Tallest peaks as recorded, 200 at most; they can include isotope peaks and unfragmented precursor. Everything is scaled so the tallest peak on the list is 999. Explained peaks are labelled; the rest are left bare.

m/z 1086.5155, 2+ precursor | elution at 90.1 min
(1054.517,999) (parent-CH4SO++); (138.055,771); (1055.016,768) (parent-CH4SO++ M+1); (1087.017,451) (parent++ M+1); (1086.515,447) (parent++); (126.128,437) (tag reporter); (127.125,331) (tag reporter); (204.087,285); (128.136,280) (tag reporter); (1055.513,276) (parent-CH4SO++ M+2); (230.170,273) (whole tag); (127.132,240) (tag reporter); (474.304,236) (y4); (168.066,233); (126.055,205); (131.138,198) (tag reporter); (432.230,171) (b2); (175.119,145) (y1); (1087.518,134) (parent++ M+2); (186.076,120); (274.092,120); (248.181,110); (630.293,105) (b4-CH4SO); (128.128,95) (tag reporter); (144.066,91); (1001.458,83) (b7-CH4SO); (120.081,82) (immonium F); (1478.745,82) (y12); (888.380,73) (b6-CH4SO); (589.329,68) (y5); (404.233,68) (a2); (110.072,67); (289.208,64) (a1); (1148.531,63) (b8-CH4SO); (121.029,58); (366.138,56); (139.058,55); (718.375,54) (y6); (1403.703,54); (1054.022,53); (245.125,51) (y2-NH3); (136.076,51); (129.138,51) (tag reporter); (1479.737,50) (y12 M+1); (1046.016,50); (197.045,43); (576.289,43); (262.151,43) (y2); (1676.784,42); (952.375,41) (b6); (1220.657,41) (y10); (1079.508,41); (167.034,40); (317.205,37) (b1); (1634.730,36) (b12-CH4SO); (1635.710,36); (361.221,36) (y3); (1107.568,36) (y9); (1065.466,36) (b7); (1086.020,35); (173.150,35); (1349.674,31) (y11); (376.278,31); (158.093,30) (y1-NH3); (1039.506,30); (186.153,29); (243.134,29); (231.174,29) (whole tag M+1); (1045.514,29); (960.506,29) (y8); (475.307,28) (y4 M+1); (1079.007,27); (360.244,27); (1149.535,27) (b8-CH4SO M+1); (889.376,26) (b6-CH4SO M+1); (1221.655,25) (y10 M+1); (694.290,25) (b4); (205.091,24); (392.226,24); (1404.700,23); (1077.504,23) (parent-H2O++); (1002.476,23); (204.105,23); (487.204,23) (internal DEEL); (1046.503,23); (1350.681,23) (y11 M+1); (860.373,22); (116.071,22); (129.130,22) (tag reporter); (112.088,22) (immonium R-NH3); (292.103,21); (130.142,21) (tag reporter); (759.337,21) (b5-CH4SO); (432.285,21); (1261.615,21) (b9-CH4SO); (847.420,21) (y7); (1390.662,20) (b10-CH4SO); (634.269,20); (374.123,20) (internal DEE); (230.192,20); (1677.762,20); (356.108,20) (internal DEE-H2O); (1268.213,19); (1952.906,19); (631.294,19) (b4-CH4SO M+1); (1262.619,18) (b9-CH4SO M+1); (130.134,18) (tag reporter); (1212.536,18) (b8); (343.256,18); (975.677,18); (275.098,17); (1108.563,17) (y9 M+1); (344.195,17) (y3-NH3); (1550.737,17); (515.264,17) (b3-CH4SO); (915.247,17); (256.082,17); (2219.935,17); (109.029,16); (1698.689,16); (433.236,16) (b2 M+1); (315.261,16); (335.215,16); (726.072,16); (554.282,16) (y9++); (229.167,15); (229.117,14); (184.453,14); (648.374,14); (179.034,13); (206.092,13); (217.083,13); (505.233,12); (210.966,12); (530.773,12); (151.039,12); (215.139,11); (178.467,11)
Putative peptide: [TMT6plex]-SDM[Oxidation]DEELFLEEDIVSR
Estimated probability: 99%
Could also be: -
Modifications: a TMT 6/10/11-plex tag on the N-terminus and oxidation on M3; Precursor mass error: +1.0 ppm; Explained intensity: 67%; Backbone bonds with an ion: 14 of 15; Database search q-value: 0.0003; Protein match: Complement C3 (C3, A0A8C0NYP3)

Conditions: This sample is of Canis lupus familiaris origin. Sample details: material: cerebrospinal fluid; multiplexed groups: intervertebral disc herniation and healthy control, with pooled internal standard. The digesting enzyme was trypsin. Acquisition was done on Q Exactive Plus.